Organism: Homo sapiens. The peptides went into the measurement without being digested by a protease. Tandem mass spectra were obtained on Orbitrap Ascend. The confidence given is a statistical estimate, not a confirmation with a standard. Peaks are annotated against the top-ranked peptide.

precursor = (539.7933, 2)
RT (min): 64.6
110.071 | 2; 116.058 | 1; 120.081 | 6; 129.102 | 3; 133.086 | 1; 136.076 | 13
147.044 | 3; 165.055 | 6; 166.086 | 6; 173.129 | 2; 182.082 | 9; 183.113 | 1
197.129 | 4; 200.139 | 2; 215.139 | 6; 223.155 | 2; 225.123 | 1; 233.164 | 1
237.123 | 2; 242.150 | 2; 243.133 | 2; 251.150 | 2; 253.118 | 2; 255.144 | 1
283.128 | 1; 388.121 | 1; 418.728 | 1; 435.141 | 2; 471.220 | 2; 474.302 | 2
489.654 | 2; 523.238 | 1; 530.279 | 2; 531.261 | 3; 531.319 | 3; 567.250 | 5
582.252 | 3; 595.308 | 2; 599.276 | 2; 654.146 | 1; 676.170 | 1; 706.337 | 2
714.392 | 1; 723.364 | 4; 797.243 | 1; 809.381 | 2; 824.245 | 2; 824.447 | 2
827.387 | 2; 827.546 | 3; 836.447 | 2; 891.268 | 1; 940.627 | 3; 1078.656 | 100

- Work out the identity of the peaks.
  166.086  y1 +F
237.123  y2 +A
595.308  y5 +KTE
723.364  y6 +Q
836.447  y7 +L
418.728  y7^2+
243.133  b2 +EL
706.337  y6-NH3
225.123  b2-H2O
824.447  b7-H2O
215.139  a2
120.081  immonium F

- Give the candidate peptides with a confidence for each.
  ELLQKTEAF
P(correct): 0.95
Not ruled out: -

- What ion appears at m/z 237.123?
  The ion y2 accounts for m/z 237.123: the last 2 residues (AF), charge 1+.

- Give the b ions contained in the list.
  b2.

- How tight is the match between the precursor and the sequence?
  From the calculated m/z, 539.7926, an error of +1.3 ppm follows.